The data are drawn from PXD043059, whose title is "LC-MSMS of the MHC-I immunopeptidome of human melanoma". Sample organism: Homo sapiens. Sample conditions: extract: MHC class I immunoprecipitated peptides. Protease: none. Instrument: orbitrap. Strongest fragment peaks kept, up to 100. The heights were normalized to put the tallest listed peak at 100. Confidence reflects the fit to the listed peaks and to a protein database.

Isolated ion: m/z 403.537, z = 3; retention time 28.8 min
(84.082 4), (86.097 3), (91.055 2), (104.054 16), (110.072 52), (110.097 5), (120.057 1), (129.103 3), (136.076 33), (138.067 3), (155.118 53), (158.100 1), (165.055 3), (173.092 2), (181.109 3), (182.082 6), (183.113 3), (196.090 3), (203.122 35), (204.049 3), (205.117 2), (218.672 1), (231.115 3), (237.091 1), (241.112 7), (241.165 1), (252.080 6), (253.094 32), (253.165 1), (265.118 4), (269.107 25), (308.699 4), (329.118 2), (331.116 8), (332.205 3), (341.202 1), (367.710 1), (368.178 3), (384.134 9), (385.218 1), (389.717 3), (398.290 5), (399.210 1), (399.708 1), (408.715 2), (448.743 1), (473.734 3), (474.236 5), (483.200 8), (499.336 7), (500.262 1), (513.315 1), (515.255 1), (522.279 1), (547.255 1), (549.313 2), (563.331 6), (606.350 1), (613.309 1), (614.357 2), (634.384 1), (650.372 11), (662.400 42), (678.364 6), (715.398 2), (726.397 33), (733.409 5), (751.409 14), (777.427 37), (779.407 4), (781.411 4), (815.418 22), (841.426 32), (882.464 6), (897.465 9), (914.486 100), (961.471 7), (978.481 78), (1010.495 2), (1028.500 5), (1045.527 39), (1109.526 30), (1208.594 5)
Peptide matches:
  VMHDLRKM[Oxidation]Y (99%)
Mods: oxidation on M8; Explained intensity: 66%; Backbone bonds with an ion: 7 of 8; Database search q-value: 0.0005; Protein match: 116 kDa U5 small nuclear ribonucleoprotein component (EFTUD2, Q15029)
Peak assignments:
914.486 y(7)-CH4SO
978.481 y(7)
110.072 H immonium
662.400 y(5)-CH4SO
1045.527 y(8)-CH4SO
777.427 y(6)-CH4SO
203.122 a(2)
726.397 y(5)
136.076 Y immonium
841.426 y(6)
1109.526 y(8)
104.054 M immonium
384.134 MHD internal
483.200 b(4)
961.471 y(7)-NH3
182.082 y(1)
1208.594 p
398.290 LRK internal
265.118 y(2)-CH4SO
84.082 K-NH3 immonium
368.178 b(3)
86.097 L/I immonium
231.115 b(2)
1010.495 b(8)-NH3
549.313 y(4)-CH4SO
329.118 y(2)
513.315 DLRK internal
385.218 DLR internal
522.279 HDLR internal
613.309 y(4)